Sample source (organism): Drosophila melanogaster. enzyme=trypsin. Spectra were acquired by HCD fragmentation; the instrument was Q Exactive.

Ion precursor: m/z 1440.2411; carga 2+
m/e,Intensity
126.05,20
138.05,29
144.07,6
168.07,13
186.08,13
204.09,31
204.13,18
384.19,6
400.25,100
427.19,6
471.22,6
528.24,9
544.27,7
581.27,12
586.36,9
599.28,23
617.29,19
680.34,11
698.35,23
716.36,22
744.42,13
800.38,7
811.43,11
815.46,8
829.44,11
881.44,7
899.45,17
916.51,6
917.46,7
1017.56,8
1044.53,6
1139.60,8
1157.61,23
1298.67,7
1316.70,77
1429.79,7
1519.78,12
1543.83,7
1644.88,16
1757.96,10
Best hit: none found
Neutral mass: 2878.468 Da